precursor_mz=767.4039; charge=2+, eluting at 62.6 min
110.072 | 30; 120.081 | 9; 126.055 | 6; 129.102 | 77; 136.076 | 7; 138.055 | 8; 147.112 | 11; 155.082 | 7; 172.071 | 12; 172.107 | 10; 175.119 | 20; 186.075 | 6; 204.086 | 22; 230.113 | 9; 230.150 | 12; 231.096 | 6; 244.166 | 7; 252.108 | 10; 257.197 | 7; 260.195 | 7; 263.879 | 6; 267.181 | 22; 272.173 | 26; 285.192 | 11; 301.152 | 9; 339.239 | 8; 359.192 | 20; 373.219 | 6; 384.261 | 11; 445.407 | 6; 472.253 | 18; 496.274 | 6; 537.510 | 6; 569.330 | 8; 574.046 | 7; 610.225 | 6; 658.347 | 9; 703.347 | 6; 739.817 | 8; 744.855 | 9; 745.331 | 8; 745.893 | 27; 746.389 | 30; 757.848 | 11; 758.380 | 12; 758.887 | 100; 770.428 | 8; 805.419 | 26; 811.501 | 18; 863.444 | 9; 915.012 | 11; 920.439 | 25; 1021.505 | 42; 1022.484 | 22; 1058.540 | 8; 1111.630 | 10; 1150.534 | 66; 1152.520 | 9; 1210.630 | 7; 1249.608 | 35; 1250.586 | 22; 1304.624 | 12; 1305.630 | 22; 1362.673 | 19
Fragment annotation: 175.119 y1 +R; 272.173 y2 +P; 373.219 y3 +T; 658.347 y6 +STP; 805.419 y7 +F; 920.439 y8 +D; 1021.505 y9 +T; 1150.534 y10 +E; 1249.608 y11 +V; 1362.673 y12 +L; 172.107 b1 +(+43.01)-K; 285.192 b2 +L; 384.261 b3 +V; 267.181 b2-H2O; 496.274 b4-NH3; 257.197 a2; 758.380 precursor-H2O++; 758.887 precursor-NH3++; 231.096 internal-ET; 120.081 imm F
Hits:
1. (+43.01)-KLVETDFSTPTPR - probable
Modifications: carbamylation on the N-terminus | Calculated monoisotopic mass: 1532.7835 Da | Mass error: +6.4 ppm | Species: Homo sapiens | Observed mass: 1532.793 Da | Residues the ladder does not order: S8-P10

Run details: Organism(s): Homo sapiens. Recorded for this sample: strain: U2OS; treatment: hydroxyurea; time: 24 h; extract: His10-SUMO-2 conjugate purification (denaturing). Protein digestion was performed with trypsin. Tandem mass spectra were obtained by HCD.